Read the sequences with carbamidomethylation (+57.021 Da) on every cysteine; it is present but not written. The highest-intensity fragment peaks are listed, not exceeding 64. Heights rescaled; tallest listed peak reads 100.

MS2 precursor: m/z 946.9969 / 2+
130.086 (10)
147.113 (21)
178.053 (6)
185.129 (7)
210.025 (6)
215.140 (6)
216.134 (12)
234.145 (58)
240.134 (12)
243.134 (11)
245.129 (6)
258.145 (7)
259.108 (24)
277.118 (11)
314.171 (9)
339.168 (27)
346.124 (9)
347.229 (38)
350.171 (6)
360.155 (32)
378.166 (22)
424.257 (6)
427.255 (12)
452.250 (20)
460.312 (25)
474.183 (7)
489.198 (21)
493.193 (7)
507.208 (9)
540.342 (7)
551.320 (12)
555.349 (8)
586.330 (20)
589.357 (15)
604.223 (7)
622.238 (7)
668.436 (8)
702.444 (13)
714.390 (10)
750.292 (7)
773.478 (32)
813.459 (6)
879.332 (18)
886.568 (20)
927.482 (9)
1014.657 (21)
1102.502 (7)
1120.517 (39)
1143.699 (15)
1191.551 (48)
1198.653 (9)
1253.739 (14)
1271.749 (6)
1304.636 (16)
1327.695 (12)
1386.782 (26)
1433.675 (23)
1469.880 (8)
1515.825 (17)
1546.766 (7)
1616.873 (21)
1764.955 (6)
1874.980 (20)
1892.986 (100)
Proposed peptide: (+42.01)-SFTEDQEKIALEILSK (confidence 99%)
Modifications: acetylation on the N-terminus
Molecular formula: C84H137N19O30
Monoisotopic mass: 1891.9779 Da
Bonds covered: 14 of 15
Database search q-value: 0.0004
Organism: Saccharomyces cerevisiae
Observed mass: 1891.979 Da
Annotation:
ion	m/z
y1-17	130.086
y1	147.113
internal IA	185.129
internal LE-28	215.140
y2-18	216.134
y2	234.145
internal EK-18	240.134
internal LE	243.134
internal EK	258.145
b2-18	259.108
b2	277.118
internal ALE	314.171
internal TED	346.124
y3	347.229
a3	350.171
b3-18	360.155
b3	378.166
internal IALE	427.255
y4	460.312
internal TEDQ	474.183
b4-18	489.198
internal FTED	493.193
b4	507.208
y5	589.357
b5-18	604.223
b5	622.238
y6	702.444
b6	750.292
y7	773.478
b7	879.332
y8	886.568
y9	1014.657
b9-18	1102.502
b9	1120.517
y10	1143.699
b10	1191.551
y11-18	1253.739
y11	1271.749
b11	1304.636
y12	1386.782
b12	1433.675
y13	1515.825
b13	1546.766
y14	1616.873
prec	1892.986

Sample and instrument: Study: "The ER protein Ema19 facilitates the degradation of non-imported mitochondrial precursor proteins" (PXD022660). Species listed for the study: Chlamydomonas reinhardtii and Saccharomyces cerevisiae. Conditions of this sample: material: cell lysate; medium: full medium with 2% glucose; extract: GFP-Trap co-immunoprecipitation, on-bead tryptic digest. Proteins were digested with trypsin. Which instrument? Q Exactive HF. The software merged each recognised isotope cluster into one peak at charge 1.